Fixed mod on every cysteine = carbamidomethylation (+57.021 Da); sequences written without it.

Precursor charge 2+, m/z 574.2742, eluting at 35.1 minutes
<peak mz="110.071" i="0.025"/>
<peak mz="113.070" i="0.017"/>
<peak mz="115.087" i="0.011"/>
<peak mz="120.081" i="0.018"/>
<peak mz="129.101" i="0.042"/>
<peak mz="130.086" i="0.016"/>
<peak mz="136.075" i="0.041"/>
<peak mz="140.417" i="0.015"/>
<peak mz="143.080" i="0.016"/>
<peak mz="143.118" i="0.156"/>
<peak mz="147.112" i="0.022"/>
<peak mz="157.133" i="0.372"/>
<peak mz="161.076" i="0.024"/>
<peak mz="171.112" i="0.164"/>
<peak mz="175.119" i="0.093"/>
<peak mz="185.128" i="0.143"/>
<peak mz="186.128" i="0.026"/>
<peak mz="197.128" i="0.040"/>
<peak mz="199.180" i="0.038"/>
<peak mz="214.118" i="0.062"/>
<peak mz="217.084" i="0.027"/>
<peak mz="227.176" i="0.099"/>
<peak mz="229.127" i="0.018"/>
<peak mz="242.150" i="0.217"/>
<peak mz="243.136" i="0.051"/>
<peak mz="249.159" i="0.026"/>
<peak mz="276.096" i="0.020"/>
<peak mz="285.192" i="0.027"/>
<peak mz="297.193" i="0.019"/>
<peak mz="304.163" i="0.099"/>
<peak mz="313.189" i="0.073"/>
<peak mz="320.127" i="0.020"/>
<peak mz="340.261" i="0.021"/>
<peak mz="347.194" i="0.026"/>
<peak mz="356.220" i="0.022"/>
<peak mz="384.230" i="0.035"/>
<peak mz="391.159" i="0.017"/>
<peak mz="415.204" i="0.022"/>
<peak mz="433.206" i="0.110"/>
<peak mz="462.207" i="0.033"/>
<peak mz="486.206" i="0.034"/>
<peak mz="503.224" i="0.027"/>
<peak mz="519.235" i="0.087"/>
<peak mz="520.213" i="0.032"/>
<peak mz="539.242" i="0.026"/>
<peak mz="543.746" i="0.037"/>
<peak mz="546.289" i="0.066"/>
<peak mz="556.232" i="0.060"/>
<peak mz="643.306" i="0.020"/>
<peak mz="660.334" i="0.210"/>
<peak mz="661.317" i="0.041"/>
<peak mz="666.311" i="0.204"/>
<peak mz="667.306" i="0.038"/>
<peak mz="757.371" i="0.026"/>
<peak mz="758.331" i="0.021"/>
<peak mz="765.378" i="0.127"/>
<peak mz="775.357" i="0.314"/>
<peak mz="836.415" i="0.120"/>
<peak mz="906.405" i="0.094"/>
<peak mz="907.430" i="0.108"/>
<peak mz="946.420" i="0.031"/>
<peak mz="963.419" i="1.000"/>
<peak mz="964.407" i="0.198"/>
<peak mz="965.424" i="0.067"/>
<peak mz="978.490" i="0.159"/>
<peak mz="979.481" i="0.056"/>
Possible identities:
  ALGMDNIEER	0.99
Modified residues: none; Molecular formula: C46H78N14O18S; Theoretical neutral mass: 1146.5339 Da; Explained intensity: 57%; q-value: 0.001; Measured neutral mass: 1146.534 Da; Residues the ladder does not order: A1-L2
Interpreted peaks: {"internal LG-CO": 143.118, "a2": 157.133, "internal LG": 171.112, "y1": 175.119, "b2": 185.128, "b3": 242.150, "internal IE": 243.136, "y2": 304.163, "y3": 433.206, "y4": 546.289, "y5-NH3": 643.306, "y5": 660.334, "y6-NH3": 758.331, "y6": 775.357, "y7": 906.405, "y8": 963.419}

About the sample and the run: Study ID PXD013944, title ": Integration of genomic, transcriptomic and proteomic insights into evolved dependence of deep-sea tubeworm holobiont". Sample details: organism: Paraescarpia echinospica with endosymbiont; material: trophosome; setting: deep-sea cold seep. Digested with trypsin. Instrument | LTQ Orbitrap.